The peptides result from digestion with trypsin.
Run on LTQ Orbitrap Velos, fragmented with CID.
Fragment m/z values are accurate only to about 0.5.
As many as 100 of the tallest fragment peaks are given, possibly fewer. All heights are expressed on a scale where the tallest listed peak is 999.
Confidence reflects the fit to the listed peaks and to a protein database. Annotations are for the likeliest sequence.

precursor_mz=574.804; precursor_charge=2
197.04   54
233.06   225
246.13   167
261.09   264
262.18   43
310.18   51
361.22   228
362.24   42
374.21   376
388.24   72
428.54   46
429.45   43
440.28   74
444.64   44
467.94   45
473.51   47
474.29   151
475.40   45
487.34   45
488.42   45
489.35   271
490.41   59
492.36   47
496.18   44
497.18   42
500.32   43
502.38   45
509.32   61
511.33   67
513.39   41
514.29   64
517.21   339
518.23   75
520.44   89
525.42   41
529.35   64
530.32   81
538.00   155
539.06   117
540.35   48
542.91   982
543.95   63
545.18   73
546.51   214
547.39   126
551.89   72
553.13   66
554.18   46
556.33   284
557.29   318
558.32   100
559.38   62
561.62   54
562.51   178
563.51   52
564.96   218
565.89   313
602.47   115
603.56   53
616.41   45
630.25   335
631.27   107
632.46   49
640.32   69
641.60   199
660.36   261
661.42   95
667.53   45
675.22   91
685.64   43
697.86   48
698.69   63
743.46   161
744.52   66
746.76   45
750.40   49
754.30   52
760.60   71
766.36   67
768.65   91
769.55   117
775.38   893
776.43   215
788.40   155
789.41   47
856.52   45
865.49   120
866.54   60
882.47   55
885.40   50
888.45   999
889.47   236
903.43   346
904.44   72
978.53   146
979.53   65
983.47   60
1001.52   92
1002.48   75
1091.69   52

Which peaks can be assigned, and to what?
y2 at 246.13; y3 at 361.22; y4 at 474.29; y5 at 660.36; y6 at 775.38; y7 at 888.45; y8 at 1001.52; b2 at 261.09; b3 at 374.21; b4 at 489.35; b5 at 675.22; b6 at 788.40; b7 at 903.43; y8-H2O at 983.47; b7-H2O at 885.40; a2 at 233.06; precursor-H2O^2 at 565.89; y3 isotope at 362.24; y4 isotope at 475.40; b4 isotope at 490.41; y5 isotope at 661.42; y6 isotope at 776.43; b6 isotope at 789.41; y7 isotope at 889.47; b7 isotope at 904.44

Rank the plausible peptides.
{"M(+15.99)LLDWIDVK": "99%"}

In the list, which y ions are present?
y2, y3, y4, y5, y6, y7 and y8.

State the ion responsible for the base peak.
The peak at m/z 888.45 is assigned to y7, which represents the last 7 residues (LDWIDVK), charge 1+.